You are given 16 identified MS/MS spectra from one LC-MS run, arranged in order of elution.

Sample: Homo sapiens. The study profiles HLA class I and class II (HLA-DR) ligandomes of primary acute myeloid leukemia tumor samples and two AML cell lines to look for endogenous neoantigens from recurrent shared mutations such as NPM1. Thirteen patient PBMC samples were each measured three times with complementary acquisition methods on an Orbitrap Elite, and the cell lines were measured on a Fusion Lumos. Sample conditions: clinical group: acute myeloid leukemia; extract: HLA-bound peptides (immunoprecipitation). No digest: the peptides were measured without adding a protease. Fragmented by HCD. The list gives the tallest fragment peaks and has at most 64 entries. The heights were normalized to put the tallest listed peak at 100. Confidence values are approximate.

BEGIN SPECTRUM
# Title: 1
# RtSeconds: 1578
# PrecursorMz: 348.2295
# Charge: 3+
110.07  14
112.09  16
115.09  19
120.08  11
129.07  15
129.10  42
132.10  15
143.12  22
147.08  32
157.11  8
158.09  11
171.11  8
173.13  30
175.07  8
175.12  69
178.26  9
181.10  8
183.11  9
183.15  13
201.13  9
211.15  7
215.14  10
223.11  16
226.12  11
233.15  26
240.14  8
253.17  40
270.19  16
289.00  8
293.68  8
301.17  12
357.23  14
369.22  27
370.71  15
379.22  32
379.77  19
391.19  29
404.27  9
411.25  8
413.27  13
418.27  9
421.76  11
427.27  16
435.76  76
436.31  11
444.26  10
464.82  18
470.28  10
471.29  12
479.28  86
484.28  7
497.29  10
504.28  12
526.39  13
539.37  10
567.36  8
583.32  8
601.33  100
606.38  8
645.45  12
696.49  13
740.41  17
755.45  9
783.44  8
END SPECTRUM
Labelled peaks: 132.10 -> y1 +L, 233.15 -> y2 +T, 645.45 -> y5 +RKK, 379.77 -> y6++ +L, 436.31 -> y7++ +L, 464.82 -> y8++ +G, 215.14 -> y2-H2O, 112.09 -> immonium R-NH3
ID: NGLLRKKTL
Probability correct: 90%
Molecular formula: C46H87N15O12
Mass error: +0.8 ppm
Source protein: Peptidyl-prolyl cis-trans isomerase FKBP8 (FKBP8, Q14318)
Neutral mass: 1041.667 Da
Order not fixed by the main ion series: R5-K7

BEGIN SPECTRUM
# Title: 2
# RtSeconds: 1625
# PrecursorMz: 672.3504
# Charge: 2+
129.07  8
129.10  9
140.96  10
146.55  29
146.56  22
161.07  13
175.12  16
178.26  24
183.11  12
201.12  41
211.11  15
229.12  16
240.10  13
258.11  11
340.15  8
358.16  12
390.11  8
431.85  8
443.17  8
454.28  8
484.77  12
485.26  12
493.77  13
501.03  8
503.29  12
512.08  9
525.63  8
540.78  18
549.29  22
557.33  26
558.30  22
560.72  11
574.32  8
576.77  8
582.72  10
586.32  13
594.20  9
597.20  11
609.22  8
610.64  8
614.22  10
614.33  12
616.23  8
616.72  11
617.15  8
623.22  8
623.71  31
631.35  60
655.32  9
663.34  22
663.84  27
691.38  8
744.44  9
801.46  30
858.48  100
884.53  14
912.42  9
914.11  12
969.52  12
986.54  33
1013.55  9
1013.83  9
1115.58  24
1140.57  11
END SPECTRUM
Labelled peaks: 175.12 -> y1 +R, 503.29 -> y4 +EAK, 574.32 -> y5 +A, 631.35 -> y6 +G, 744.44 -> y7 +I, 801.46 -> y8 +G, 858.48 -> y9 +G, 986.54 -> y10 +Q, 493.77 -> y10++, 1115.58 -> y11 +E, 558.30 -> y11++, 229.12 -> b2 +EV, 358.16 -> b3 +E, 614.33 -> y6-NH3, 969.52 -> y10-NH3, 484.77 -> y10-H2O++, 485.26 -> y10-NH3++, 549.29 -> y11-H2O++, 211.11 -> b2-H2O, 340.15 -> b3-H2O, 576.77 -> b12-NH3++, 201.12 -> a2, 663.34 -> precursor-H2O++, 663.84 -> precursor-NH3++, 129.07 -> internal GA, 240.10 -> internal EQ-H2O, 258.11 -> internal EQ
ID: EVEQGGIGAEAKR
Probability correct: 99%
Molecular formula: C55H94N18O21
Mass error: +1.6 ppm
Source protein: BAH and coiled-coil domain-containing protein 1 (BAHCC1, Q9P281)
Neutral mass: 1342.686 Da
Order not fixed by the main ion series: E1-V2, E10-K12

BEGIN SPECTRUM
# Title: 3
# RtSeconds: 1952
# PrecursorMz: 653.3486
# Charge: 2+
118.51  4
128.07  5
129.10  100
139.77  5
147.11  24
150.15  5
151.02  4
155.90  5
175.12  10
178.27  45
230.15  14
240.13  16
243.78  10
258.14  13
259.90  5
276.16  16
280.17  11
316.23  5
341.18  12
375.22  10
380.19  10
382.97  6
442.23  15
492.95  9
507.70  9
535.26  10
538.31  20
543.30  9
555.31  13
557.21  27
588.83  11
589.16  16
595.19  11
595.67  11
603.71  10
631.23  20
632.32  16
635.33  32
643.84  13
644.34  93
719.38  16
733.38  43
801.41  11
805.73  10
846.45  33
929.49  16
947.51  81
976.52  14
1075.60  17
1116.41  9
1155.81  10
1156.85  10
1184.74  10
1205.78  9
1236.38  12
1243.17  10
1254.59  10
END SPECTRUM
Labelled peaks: 147.11 -> y1 +K, 276.16 -> y2 +E, 375.22 -> y3 +V, 632.32 -> y5 +QE, 733.38 -> y6 +T, 846.45 -> y7 +L, 947.51 -> y8 +T, 1075.60 -> y9 +K, 538.31 -> y9++, 588.83 -> y10++ +T, 129.10 -> y1-H2O, 258.14 -> y2-H2O, 929.49 -> y8-H2O, 341.18 -> b3-H2O, 442.23 -> b4-H2O, 555.31 -> b5-H2O, 644.34 -> precursor-H2O++, 230.15 -> internal TK
ID: ETKTLTQEVEK
Probability correct: 99%
Molecular formula: C55H96N14O22
Mass error: +0.2 ppm
Source protein: ETS-related transcription factor Elf-1 (ELF1, P32519)
Neutral mass: 1304.683 Da
Order not fixed by the main ion series: Q7-E8

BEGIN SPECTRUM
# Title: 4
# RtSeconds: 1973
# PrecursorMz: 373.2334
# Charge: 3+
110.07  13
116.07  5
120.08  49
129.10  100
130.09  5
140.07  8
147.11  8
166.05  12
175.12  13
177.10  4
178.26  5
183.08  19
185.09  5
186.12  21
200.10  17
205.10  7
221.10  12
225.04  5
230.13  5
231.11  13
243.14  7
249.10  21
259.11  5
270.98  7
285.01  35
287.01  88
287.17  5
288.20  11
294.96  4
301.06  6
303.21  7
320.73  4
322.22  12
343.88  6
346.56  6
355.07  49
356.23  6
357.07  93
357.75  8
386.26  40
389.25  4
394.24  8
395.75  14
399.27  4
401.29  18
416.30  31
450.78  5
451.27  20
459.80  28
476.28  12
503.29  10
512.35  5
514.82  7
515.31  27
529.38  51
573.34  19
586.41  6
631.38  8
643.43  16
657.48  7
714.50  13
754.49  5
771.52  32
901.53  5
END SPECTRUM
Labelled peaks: 147.11 -> y1 +K, 303.21 -> y2 +R, 416.30 -> y3 +L, 529.38 -> y4 +I, 657.48 -> y5 +K, 714.50 -> y6 +G, 357.75 -> y6++, 771.52 -> y7 +G, 386.26 -> y7++, 459.80 -> y8++ +F, 200.10 -> b2 +AQ, 129.10 -> y1-H2O, 130.09 -> y1-NH3, 399.27 -> y3-NH3, 512.35 -> y4-NH3, 320.73 -> y5-NH3++, 754.49 -> y7-NH3, 515.31 -> y9-NH3++, 183.08 -> b2-NH3, 243.14 -> internal GGK, 356.23 -> internal GGKI, 120.08 -> immonium F
ID: AQFGGKILRK
Probability correct: 99%
Molecular formula: C51H88N16O12
Mass error: +1.4 ppm
Source protein: PHD and RING finger domain-containing protein 1 (PHRF1, Q9P1Y6)
Neutral mass: 1116.678 Da
Order not fixed by the main ion series: A1-Q2

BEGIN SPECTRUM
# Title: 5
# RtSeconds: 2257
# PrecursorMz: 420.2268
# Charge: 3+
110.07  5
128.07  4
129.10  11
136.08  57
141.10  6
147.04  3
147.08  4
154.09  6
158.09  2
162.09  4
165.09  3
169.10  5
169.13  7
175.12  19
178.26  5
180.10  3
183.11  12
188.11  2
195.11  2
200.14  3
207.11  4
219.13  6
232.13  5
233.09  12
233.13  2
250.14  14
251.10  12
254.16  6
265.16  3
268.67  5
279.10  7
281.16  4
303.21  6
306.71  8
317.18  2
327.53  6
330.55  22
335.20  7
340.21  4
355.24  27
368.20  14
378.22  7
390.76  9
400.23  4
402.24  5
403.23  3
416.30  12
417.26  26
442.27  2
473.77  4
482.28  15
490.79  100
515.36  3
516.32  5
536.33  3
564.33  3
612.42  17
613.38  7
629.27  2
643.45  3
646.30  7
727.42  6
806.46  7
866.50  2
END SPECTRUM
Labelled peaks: 175.12 -> y1 +R, 303.21 -> y2 +K, 417.26 -> y3 +N, 516.32 -> y4 +V, 613.38 -> y5 +P, 727.42 -> y6 +N, 490.79 -> y8++ +PR, 327.53 -> y8+++, 279.10 -> b2 +YD, 646.30 -> b5 +PRN, 158.09 -> y1-NH3, 400.23 -> y3-NH3, 866.50 -> y7-NH3, 482.28 -> y8-NH3++, 629.27 -> b5-NH3, 251.10 -> a2, 254.16 -> internal PR, 368.20 -> internal PRN, 564.33 -> internal PRNPV, 136.08 -> immonium Y
ID: YDPRNPVNKR
Probability correct: 99%
Molecular formula: C54H87N19O16
Mass error: +0.6 ppm
Source protein: Spliceosome-associated protein CWC27 homolog (CWC27, Q6UX04)
Neutral mass: 1257.659 Da
Order not fixed by the main ion series: Y1-D2, P3-R4

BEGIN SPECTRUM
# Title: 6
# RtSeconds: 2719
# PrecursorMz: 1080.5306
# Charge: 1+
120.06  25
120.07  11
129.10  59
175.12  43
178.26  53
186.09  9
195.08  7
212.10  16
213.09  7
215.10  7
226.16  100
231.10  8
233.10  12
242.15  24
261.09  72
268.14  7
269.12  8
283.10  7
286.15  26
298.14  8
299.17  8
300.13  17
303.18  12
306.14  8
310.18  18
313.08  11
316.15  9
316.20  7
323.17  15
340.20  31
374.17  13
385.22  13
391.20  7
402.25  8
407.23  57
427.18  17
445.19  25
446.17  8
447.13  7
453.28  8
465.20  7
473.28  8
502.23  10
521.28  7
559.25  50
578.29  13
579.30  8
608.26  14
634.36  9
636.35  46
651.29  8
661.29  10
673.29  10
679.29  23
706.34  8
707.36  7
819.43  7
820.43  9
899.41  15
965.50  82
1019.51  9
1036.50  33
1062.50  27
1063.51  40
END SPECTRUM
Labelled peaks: 175.12 -> y1 +R, 303.18 -> y2 +Q, 402.25 -> y3 +V, 473.28 -> y4 +A, 636.35 -> y5 +Y, 965.50 -> y8 +VTE, 215.10 -> b2 +DV, 316.15 -> b3 +T, 445.19 -> b4 +E, 608.26 -> b5 +Y, 679.29 -> b6 +A, 427.18 -> b4-H2O, 661.29 -> b6-H2O, 1063.51 -> precursor-NH3, 299.17 -> internal AVQ, 465.20 -> internal TEYA
ID: DVTEYAVQR
Probability correct: 99%
Molecular formula: C46H73N13O17
Mass error: -1.3 ppm
Source protein: TRIO and F-actin-binding protein (TRIOBP, Q9H2D6)
Neutral mass: 1079.523 Da
Order not fixed by the main ion series: none

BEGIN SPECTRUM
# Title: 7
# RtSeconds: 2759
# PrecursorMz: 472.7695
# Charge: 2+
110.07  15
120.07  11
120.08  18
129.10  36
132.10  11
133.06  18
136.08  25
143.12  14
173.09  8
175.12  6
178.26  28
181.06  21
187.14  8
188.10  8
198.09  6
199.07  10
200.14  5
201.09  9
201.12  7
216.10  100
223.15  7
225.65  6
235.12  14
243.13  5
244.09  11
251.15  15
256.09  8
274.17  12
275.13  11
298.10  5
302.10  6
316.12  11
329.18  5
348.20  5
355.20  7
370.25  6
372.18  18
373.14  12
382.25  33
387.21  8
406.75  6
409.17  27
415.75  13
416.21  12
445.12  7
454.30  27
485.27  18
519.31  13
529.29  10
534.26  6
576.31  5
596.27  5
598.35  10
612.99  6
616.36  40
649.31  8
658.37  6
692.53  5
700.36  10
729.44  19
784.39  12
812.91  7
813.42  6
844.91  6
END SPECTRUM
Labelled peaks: 132.10 -> y1 +L, 382.25 -> y3 +HI, 519.31 -> y4 +H, 616.36 -> y5 +P, 729.44 -> y6 +L, 216.10 -> b2 +SQ, 329.18 -> b3 +L, 700.36 -> b6 +PHH, 198.09 -> b2-H2O, 199.07 -> b2-NH3, 188.10 -> a2, 348.20 -> internal LPH, 372.18 -> internal PHH, 485.27 -> internal LPHH, 110.07 -> immonium H
ID: SQLPHHIL
Probability correct: 99%
Molecular formula: C43H69N13O11
Mass error: +0.5 ppm
Source protein: Eukaryotic elongation factor 2 kinase (EEF2K, O00418)
Neutral mass: 943.524 Da
Order not fixed by the main ion series: S1-Q2

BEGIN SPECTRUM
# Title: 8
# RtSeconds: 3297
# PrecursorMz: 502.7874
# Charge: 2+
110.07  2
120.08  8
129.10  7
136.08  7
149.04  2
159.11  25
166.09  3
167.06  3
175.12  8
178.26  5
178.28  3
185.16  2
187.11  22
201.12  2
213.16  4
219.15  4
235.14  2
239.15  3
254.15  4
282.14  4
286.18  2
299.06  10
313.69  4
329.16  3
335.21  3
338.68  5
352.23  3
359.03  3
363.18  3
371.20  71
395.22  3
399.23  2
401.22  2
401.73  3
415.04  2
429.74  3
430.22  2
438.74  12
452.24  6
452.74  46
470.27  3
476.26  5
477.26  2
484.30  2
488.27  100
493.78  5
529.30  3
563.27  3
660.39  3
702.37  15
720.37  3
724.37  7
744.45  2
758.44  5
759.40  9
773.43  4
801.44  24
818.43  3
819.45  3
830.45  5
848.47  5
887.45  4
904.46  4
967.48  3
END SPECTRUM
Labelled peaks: 175.12 -> y1 +R, 363.18 -> y3 +MG, 476.26 -> y4 +I, 187.11 -> b2 +SV, 286.18 -> b3 +V, 529.30 -> b5 +SR, 773.43 -> b7 +IM, 830.45 -> b8 +G, 702.37 -> y6-NH3, 801.44 -> y7-NH3, 401.22 -> y7-NH3++, 159.11 -> a2, 493.78 -> precursor-H2O++
ID: SVVSRIMGR
Probability correct: 99%
Molecular formula: C41H77N15O12S
Mass error: +0.6 ppm
Source protein: Ankyrin repeat and KH domain-containing protein 1 (ANKHD1, Q8IWZ3)
Neutral mass: 1003.560 Da
Order not fixed by the main ion series: S1-V2, S4-R5

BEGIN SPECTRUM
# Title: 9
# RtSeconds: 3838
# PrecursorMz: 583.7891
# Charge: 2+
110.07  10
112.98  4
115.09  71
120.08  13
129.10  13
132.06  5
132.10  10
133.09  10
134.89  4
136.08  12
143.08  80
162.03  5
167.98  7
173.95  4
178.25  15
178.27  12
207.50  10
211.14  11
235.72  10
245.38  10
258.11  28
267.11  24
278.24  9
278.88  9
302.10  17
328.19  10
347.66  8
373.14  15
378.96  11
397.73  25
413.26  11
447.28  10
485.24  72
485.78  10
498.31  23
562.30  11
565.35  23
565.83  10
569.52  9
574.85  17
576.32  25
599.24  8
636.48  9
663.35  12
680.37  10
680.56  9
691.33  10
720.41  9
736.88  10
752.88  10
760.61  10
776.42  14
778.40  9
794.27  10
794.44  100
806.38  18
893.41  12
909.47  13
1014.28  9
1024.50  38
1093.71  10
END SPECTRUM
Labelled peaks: 132.10 -> y1 +L, 485.24 -> y4 +HES, 794.44 -> y7 +PLV, 397.73 -> y7++, 909.47 -> y8 +D, 1024.50 -> y9 +D, 143.08 -> b2 +AA, 258.11 -> b3 +D, 373.14 -> b4 +D, 776.42 -> y7-H2O, 115.09 -> a2, 211.14 -> internal PL, 267.11 -> internal HE, 302.10 -> internal ADD, 576.32 -> internal PLVHE, 663.35 -> internal PLVHES, 110.07 -> immonium H
ID: AADDPLVHESL
Probability correct: 99%
Molecular formula: C50H79N13O19
Mass error: +1.8 ppm
Source protein: Monoacylglycerol lipase ABHD2 (ABHD2, P08910)
Neutral mass: 1165.564 Da
Order not fixed by the main ion series: P5-V7, H8-S10

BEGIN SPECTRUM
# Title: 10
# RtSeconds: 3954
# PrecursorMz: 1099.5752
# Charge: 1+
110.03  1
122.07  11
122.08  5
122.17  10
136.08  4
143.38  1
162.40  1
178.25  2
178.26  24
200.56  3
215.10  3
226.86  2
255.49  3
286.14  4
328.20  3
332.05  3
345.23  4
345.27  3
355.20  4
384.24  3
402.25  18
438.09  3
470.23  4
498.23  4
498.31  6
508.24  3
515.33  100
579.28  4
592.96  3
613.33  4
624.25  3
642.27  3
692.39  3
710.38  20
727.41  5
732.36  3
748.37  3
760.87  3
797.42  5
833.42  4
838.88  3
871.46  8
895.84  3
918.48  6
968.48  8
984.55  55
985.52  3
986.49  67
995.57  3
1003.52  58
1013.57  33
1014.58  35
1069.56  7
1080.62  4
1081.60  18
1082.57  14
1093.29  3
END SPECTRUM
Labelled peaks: 345.23 -> y3 +GRL, 515.33 -> y5 +GL, 727.41 -> y7 +PD, 984.55 -> y10 +VAS, 215.10 -> b2 +DV, 286.14 -> b3 +A, 470.23 -> b5 +SP, 642.27 -> b7 +DG, 968.48 -> b10 +LGR, 498.31 -> y5-NH3, 613.33 -> y6-NH3, 710.38 -> y7-NH3, 797.42 -> y8-NH3, 1082.57 -> precursor-NH3, 355.20 -> internal VASP, 384.24 -> internal GLGR
ID: DVASPDGLGRL
Probability correct: 99%
Molecular formula: C46H78N14O17
Mass error: +0.9 ppm
Source protein: Zinc finger and BTB domain-containing protein 7A (ZBTB7A, O95365)
Neutral mass: 1098.568 Da
Order not fixed by the main ion series: G9-R10

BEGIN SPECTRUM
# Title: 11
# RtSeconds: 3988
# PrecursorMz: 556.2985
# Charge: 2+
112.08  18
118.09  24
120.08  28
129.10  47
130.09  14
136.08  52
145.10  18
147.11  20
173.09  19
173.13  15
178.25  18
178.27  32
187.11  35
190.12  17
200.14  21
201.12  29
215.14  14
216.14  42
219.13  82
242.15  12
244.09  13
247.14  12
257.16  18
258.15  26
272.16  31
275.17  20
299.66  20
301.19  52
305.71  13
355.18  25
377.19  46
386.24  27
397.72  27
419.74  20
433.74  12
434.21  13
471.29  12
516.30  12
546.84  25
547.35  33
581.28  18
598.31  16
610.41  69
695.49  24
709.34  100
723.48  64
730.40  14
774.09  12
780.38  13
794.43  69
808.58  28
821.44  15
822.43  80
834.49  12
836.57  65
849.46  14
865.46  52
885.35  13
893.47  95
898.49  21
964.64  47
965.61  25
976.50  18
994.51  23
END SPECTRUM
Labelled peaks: 118.09 -> y1 +V, 219.13 -> y2 +T, 834.49 -> y7, 434.21 -> b3 +YNR, 581.28 -> b4 +F, 709.34 -> b5 +Q, 355.18 -> b5++, 822.43 -> b6 +I, 893.47 -> b7 +A, 994.51 -> b8 +T, 201.12 -> y2-H2O, 272.16 -> y3-H2O, 976.50 -> b8-H2O, 794.43 -> a6, 865.46 -> a7, 120.08 -> immonium F, 136.08 -> immonium Y
ID: YNRFQIATV
Probability correct: 99%
Molecular formula: C51H78N14O14
Mass error: +0.2 ppm
Source protein: Proteasome subunit beta type-4 (PSMB4, P28070)
Neutral mass: 1110.582 Da
Order not fixed by the main ion series: Y1-N2

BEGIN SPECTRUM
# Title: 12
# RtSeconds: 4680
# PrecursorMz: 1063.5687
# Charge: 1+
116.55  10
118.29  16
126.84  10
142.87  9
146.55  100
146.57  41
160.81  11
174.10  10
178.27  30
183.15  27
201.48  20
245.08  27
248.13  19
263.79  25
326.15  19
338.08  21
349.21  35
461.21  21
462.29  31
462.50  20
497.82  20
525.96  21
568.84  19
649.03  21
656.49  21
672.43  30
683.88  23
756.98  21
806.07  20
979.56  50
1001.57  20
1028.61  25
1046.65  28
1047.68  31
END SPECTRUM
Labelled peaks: 349.21 -> y3 +TTK, 462.29 -> y4 +L, 672.43 -> y6 +PL, 245.08 -> b2 +DE
ID: DEFPLLTTK
Probability correct: 90%
Molecular formula: C49H78N10O16
Mass error: +1.6 ppm
Source protein: Thymidylate synthase (TYMS, P04818)
Neutral mass: 1062.561 Da
Order not fixed by the main ion series: D1-E2, P4-L5, T7-K9

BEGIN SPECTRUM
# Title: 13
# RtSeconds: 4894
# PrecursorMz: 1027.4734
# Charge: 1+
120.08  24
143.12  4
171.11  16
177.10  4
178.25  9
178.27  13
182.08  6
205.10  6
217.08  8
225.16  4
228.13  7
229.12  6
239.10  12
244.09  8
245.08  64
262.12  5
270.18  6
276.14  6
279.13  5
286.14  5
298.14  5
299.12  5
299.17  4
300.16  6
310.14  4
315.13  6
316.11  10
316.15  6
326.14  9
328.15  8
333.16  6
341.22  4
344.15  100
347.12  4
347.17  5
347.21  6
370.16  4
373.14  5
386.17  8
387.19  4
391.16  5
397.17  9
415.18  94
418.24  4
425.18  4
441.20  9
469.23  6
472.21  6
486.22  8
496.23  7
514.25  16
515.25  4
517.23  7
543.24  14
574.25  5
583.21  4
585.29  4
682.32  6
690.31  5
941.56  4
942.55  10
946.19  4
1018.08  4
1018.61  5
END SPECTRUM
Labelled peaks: 182.08 -> y1 +Y, 239.10 -> y2 +G, 386.17 -> y3 +F, 245.08 -> b2 +DE, 344.15 -> b3 +V, 415.18 -> b4 +A, 514.25 -> b5 +V, 585.29 -> b6 +A, 425.18 -> y4-H2O, 217.08 -> a2, 316.15 -> a3, 143.12 -> internal VA-CO, 171.11 -> internal VA, 177.10 -> internal GF-CO, 205.10 -> internal GF, 228.13 -> internal VAG, 229.12 -> internal EV, 262.12 -> internal GFG, 270.18 -> internal VAV, 276.14 -> internal AGF, 299.17 -> internal AVAG, 300.16 -> internal EVA, 333.16 -> internal AGFG, 341.22 -> internal VAVA, 120.08 -> immonium F
ID: DEVAVAGFGY
Probability correct: 99%
Molecular formula: C47H66N10O16
Mass error: +0.3 ppm
Source protein: CMP-N-acetylneuraminate-beta-1,4-galactoside alpha-2,3-sialyltransferase (ST3GAL3, Q11203)
Neutral mass: 1026.466 Da
Order not fixed by the main ion series: D1-E2

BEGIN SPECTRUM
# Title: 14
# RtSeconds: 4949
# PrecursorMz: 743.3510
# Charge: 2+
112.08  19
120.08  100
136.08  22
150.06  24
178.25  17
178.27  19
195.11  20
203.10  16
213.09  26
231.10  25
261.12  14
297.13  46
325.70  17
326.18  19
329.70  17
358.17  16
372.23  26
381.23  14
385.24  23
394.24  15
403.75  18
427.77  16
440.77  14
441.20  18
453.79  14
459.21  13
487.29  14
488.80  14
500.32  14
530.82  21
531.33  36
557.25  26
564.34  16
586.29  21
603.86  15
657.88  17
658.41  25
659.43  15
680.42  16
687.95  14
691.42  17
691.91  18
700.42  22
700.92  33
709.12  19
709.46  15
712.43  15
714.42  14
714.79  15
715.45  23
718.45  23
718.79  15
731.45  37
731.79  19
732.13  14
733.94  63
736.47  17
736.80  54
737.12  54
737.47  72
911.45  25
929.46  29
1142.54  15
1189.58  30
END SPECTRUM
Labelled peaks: 150.06 -> y1 +M, 297.13 -> y2 +F, 557.25 -> y4 +PY, 1142.54 -> y9, 231.10 -> b2 +ET, 459.21 -> b4 +ID, 929.46 -> b8, 1189.58 -> b10 +PY, 213.09 -> b2-H2O, 326.18 -> b3-H2O, 441.20 -> b4-H2O, 911.45 -> b8-H2O, 586.29 -> b10-H2O++, 203.10 -> a2, 358.17 -> internal NKD, 120.08 -> immonium F, 136.08 -> immonium Y
ID: ETIDINKDPYFM
Probability correct: 99%
Molecular formula: C67H100N14O22S
Mass error: +1.2 ppm
Source protein: Splicing factor 3A subunit 2 (SF3A2, Q15428)
Neutral mass: 1484.687 Da
Order not fixed by the main ion series: E1-T2, I5-D8, P9-Y10

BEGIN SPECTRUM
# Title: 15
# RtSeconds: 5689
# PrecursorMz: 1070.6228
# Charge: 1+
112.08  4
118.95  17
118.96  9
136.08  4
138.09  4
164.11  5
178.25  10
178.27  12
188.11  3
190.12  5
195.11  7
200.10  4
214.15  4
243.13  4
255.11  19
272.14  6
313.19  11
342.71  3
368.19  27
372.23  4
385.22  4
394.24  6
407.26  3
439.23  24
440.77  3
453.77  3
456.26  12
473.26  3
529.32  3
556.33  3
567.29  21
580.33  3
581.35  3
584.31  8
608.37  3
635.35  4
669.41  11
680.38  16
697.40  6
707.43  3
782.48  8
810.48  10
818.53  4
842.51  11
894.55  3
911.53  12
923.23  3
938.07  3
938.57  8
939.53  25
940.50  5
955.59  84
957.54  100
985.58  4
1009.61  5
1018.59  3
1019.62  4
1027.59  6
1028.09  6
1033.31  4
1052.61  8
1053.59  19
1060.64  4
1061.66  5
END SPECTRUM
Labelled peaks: 955.59 -> y8, 272.14 -> b2 +DR, 385.22 -> b3 +L, 456.26 -> b4 +A, 584.31 -> b5 +Q, 697.40 -> b6 +I, 810.48 -> b7 +L, 939.53 -> b8 +E, 243.13 -> y2-H2O, 938.57 -> y8-NH3, 439.23 -> b4-NH3, 567.29 -> b5-NH3, 680.38 -> b6-NH3, 669.41 -> a6, 782.48 -> a7, 911.53 -> a8, 1052.61 -> precursor-H2O, 1053.59 -> precursor-NH3, 313.19 -> internal LAQ
ID: DRLAQILEL
Probability correct: 99%
Molecular formula: C47H83N13O15
Mass error: +2.2 ppm
Source protein: Protein EFR3 homolog A (EFR3A, Q14156)
Neutral mass: 1069.616 Da
Order not fixed by the main ion series: none

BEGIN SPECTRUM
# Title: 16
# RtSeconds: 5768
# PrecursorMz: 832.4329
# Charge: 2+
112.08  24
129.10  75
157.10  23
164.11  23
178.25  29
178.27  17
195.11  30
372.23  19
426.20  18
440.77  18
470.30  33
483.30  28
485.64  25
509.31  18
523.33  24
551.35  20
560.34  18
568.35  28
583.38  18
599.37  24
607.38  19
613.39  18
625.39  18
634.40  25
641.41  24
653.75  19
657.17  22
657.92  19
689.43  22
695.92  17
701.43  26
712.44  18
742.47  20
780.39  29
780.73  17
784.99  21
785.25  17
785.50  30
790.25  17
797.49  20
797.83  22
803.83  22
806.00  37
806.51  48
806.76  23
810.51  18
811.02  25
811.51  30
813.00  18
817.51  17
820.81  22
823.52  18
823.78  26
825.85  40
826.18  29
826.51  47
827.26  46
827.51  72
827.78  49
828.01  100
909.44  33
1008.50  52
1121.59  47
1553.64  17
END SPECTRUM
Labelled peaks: 780.39 -> y7, 909.44 -> y8 +E, 1008.50 -> y9 +V, 1121.59 -> y10 +I, 157.10 -> b2 +GV, 129.10 -> a2
ID: GVEGSLIVEKIMQSSS
Probability correct: 90%
Molecular formula: C70H122N18O26S
Mass error: +0.8 ppm
Source protein: 60 kDa heat shock protein, mitochondrial (HSPD1, P10809)
Neutral mass: 1662.851 Da
Order not fixed by the main ion series: G1-V2, E3-L6, K10-S16